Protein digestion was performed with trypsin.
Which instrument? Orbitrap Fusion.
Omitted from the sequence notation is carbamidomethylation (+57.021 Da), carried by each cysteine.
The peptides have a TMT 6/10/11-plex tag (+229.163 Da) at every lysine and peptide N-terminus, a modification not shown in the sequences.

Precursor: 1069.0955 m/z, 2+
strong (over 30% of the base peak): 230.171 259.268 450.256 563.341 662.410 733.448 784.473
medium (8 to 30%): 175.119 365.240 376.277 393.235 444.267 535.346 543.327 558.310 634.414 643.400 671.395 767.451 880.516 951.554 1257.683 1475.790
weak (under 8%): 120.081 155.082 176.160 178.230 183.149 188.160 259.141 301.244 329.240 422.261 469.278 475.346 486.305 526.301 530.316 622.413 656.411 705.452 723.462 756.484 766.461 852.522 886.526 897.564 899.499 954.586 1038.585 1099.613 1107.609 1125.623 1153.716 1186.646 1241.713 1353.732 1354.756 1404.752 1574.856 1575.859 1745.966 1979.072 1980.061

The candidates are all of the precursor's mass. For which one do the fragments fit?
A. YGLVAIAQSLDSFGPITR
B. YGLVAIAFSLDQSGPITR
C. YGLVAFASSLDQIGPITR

The answer is YGLVAFASSLDQIGPITR, option C.

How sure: 99%
Assigned peaks: 120.081 = imm(F); 155.082 = int(GP); 175.119 = y1; 230.171 = cleaved tag; 259.141 = y2-NH3; 365.240 = a1; 393.235 = b1; 422.261 = a2; 450.256 = b2; 469.278 = y4-NH3; 486.305 = y4; 526.301 = y5-NH3; 535.346 = a3; 543.327 = y5; 563.341 = b3; 634.414 = a4; 656.411 = y6; 662.410 = b4; 705.452 = a5; 733.448 = b5; 766.461 = y7-H2O; 784.473 = y7; 852.522 = a6; 880.516 = b6; 899.499 = y8; 951.554 = b7; 1038.585 = b8; 1099.613 = y10; 1107.609 = b9-H2O; 1125.623 = b9; 1186.646 = y11; 1257.683 = y12; 1353.732 = b11; 1404.752 = y13; 1475.790 = y14; 1574.856 = y15; 1575.859 = y15 iso1
Likely interfering peptide: VDNLIIGGGLAYTFVK, 2+, precursor 1069.64. Ions: 376.277 = y1; 444.267 = b2; 475.346 = y2; 558.310 = b3; 622.413 = y3; 671.395 = b4; 723.462 = y4; 886.526 = y5; 897.564 = b6; 954.586 = b7; 1241.713 = y10